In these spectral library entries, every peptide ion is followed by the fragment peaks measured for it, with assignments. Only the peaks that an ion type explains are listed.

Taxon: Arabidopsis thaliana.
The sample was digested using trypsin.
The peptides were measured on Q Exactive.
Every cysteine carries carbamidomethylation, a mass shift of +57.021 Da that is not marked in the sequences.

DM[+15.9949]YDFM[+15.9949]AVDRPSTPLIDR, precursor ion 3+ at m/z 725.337
<peaks>
'527.81','30' <y9(2+)>;
'541.16','5' <b4>;
'585.32','7' <y10(2+)>;
'634.85','6' <y11(2+)>;
'670.37','22' <y12(2+)>;
'711.89','9' <y13-CH4SO(2+)>;
'743.89','9' <y13(2+)>;
'785.43','50' <y14-CH4SO(2+)>;
'817.43','34' <y14(2+)>;
'874.93','52' <y15(2+)>;
'898.50','11' <y8>;
'924.47','100' <y16-CH4SO(2+)>;
'956.47','93' <y16(2+)>
</peaks>
ID confidence: firm, 99%

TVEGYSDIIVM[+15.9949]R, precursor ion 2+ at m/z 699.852
<peaks>
'534.31','20' <y4>;
'647.39','15' <y5>;
'762.42','13' <y6>;
'785.45','45' <y7-CH4SO>;
'849.45','50' <y7>;
'1005.54','61' <y9-CH4SO>;
'1069.54','44' <y9>;
'1134.58','100' <y10-CH4SO>;
'1198.58','90' <y10>
</peaks>
ID confidence: firm, 99%

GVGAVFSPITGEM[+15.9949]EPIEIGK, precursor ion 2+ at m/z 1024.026
<peaks>
'317.22','6' <y3>;
'446.26','3' <y4>;
'531.29','3' <b6>;
'600.32','4' <b7-H2O>;
'656.40','17' <y6>;
'715.37','15' <b8>;
'758.89','2' <y14(2+)>;
'785.43','3' <y7>;
'932.47','5' <y8>;
'1118.54','11' <y10>;
'1219.59','22' <y11>;
'1429.73','100' <y13>;
'1452.76','16' <y14-CH4SO>;
'1516.76','46' <y14>;
'1599.83','16' <y15-CH4SO>;
'1663.82','56' <y15>
</peaks>
ID confidence: firm, 99%

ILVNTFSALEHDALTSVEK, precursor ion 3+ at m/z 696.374
<peaks>
'462.25','18' <y4>;
'676.39','9' <y6>;
'700.36','36' <y13(2+)>;
'747.42','17' <y7>;
'773.89','47' <y14(2+)>;
'824.41','56' <y15(2+)>;
'862.47','29' <y8>;
'872.93','32' <y16-NH3(2+)>;
'881.44','52' <y16(2+)>;
'930.97','100' <y17(2+)>;
'999.51','47' <y9>;
'1128.55','52' <y10>;
'1399.70','48' <y13>
</peaks>
ID confidence: firm, 99%